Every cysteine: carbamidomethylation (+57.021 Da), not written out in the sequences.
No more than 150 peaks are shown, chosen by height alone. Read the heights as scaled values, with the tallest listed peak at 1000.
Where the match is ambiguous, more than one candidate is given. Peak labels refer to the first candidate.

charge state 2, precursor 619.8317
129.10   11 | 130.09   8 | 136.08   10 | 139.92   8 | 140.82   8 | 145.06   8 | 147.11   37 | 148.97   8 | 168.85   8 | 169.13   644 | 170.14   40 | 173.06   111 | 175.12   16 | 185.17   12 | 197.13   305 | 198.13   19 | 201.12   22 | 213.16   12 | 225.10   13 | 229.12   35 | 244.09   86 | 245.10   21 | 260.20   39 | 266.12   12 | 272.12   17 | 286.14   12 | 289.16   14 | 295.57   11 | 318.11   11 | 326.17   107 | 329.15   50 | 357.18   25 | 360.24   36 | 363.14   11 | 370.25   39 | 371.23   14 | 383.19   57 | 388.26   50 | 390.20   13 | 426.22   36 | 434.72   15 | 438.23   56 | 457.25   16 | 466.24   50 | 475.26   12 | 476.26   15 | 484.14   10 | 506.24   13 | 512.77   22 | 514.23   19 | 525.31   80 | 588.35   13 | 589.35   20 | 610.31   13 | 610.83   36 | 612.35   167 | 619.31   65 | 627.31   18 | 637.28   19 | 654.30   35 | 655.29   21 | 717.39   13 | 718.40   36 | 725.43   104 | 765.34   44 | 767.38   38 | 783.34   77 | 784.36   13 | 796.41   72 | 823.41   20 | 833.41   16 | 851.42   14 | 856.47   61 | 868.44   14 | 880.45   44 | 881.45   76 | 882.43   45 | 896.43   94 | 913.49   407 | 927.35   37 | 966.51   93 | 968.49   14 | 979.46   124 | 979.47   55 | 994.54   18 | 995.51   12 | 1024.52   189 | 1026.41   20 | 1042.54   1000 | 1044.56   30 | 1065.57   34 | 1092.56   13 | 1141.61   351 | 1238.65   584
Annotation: y1 +K at 147.11 | y2 +L at 260.20 | y3 +Q at 388.26 | y4 +H at 525.31 | y5 +S at 612.35 | y6 +L at 725.43 | y7 +M at 856.47 | y8 +G at 913.49 | y8++ at 457.25 | y9 +E at 1042.54 | y10 +V at 1141.61 | b2 +PV at 197.13 | b3 +E at 326.17 | b4 +G at 383.19 | b5 +M at 514.23 | b6 +L at 627.31 | b8 +SH at 851.42 | b9 +Q at 979.47 | b10 +L at 1092.56 | y1-H2O at 129.10 | y1-NH3 at 130.09 | y3-H2O at 370.25 | y3-NH3 at 371.23 | y9-H2O at 1024.52 | y9-H2O++ at 512.77 | b8-H2O at 833.41 | a2 at 169.13 | a8 at 823.41 | parent-H2O++ at 610.83 | parent at 1238.65 | internal LS at 201.12 | internal SH at 225.10 | internal VE at 229.12 | internal HQ at 266.12 | internal VEG at 286.14 | internal EGM at 318.11 | internal LSHQ at 466.24 | a2 isotope at 170.14 | b2 isotope at 198.13
Leading candidate: PVEGMLSHQLK [confident, 99%]
Mass error: -0.0 ppm; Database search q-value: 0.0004; Precursor neutral mass: 1237.649 Da; Order not fixed by the main ion series: none

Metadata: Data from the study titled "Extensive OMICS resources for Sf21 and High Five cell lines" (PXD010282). The study's record names Spodoptera frugiperda and Trichoplusia ni. The peptides result from digestion with trypsin. Fragment peaks have been charge-reduced to 1+ wherever their charge could be determined.